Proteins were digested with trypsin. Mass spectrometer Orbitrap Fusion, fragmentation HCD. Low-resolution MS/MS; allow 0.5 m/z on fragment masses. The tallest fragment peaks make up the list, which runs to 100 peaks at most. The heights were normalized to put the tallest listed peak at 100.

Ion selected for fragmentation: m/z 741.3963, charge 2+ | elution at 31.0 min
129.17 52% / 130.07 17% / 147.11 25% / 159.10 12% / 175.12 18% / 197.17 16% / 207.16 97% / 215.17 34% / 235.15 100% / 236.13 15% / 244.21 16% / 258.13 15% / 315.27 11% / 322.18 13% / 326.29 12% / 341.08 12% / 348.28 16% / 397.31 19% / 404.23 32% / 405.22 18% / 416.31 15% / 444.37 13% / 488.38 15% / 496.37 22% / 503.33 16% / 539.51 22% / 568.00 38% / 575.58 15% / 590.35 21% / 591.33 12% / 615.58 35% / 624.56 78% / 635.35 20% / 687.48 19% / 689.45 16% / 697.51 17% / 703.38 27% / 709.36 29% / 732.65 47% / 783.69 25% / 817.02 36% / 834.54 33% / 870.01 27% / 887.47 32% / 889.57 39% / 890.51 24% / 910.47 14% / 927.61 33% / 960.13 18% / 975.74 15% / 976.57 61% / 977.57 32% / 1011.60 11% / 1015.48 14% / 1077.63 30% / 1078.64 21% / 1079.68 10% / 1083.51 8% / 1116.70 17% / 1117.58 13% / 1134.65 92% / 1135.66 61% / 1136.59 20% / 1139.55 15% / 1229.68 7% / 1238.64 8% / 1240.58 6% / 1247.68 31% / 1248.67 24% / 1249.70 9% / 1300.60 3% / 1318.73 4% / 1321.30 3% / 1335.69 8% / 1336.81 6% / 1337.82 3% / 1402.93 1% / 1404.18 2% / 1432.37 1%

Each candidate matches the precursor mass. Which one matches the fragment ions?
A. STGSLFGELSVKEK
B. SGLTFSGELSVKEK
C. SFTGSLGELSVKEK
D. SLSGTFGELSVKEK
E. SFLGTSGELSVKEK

Choice E (SFLGTSGELSVKEK).

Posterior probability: 0.99
Annotation:
147.11	y_1
404.23	y_3
503.33	y_4
590.35	y_5
703.38	y_6
889.57	y_8
976.57	y_9
1077.63	y_10
539.51	y_10++
1134.65	y_11
568.00	y_11++
1247.68	y_12
624.56	y_12++
235.15	b_2
348.28	b_3
405.22	b_4
1335.69	b_13
129.17	y_1-H2O
258.13	y_2-H2O
1229.68	y_12-H2O
1318.73	b_13-NH3
207.16	a_2
732.65	precursor-H2O++
890.51	y_8 13C
977.57	y_9 13C
1135.66	y_11 13C
1248.67	y_12 13C
1336.81	b_13 13C